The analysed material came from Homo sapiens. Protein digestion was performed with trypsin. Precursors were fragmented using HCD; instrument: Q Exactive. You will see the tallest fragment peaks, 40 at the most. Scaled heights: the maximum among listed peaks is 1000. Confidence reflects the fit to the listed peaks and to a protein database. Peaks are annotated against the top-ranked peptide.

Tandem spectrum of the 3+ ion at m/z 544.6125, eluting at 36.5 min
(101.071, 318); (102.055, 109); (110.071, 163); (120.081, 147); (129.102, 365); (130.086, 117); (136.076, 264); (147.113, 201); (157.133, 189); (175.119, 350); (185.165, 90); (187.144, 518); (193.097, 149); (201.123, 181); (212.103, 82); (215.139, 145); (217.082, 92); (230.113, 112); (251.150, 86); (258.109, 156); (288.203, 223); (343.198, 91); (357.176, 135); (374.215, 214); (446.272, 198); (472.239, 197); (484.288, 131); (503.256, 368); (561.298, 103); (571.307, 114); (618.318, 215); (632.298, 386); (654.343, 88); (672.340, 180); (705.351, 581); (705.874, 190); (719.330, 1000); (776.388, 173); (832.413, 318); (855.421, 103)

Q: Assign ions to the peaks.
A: y1 at 175.119 | y3 at 374.215 | y4 at 503.256 | y5 at 632.298 | y6 at 719.330 | y7 at 832.413 | b2 at 215.139 | b3 at 343.198 | b4 at 472.239 | b5 at 571.307 | b6-H2O at 654.343 | a2 at 187.144 | internal-VT at 201.123 | internal-TQ-H2O at 212.103 | internal-SQ[Deamidated] at 217.082 | internal-TQ at 230.113 | internal-QE at 258.109 | internal-QEV at 357.176 | imm. Q at 101.071 | imm. E at 102.055

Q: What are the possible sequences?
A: TLQEVTQLSQ[Deamidated]EAQR
Conf.: 99%
Also possible: none found

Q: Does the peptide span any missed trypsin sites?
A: None present.